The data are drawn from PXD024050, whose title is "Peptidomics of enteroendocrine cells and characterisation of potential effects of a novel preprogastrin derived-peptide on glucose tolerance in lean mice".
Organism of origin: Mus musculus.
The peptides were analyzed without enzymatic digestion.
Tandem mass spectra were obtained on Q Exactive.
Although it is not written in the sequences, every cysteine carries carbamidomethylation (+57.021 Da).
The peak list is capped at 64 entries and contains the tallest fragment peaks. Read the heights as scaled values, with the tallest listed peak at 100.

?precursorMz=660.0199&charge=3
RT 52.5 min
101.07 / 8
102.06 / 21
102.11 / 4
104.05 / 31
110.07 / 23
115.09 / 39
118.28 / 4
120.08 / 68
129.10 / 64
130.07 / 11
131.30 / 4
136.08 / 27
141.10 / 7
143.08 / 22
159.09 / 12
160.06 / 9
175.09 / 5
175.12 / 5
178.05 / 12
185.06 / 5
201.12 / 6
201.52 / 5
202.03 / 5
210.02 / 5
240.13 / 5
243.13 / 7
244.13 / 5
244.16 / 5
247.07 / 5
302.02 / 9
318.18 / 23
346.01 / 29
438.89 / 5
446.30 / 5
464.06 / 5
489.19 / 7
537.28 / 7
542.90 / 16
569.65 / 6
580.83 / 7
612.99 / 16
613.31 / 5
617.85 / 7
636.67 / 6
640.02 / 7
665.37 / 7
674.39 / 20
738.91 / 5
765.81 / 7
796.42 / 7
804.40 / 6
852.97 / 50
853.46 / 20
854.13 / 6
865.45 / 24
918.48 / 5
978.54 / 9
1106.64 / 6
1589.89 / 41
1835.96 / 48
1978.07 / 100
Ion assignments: 175.12 = y1, 537.28 = y4, 665.37 = y5, 865.45 = y7, 978.54 = y8, 1106.64 = y9, 617.85 = y10^2, 674.39 = y11^2, 738.91 = y12^2, 1589.89 = y13, 852.97 = y14^2, 1835.96 = y15, 918.48 = y15^2, 143.08 = b2, 115.09 = a2, 243.13 = int LE, 247.07 = int MD, 101.07 = Q immonium, 102.06 = E immonium, 104.05 = M immonium, 120.08 = F immonium
Rank 1: AAMDLELQKIAEKFSQR
Reliability: 0.99
Modified residues: none
Share of listed intensity explained: 46%
Bonds covered: 12 of 16
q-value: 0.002
Protein match: Secretogranin-1 (Chgb, P16014)
Protein's organism: Mus musculus
Residues the ladder does not order: A11-E12, F14-Q16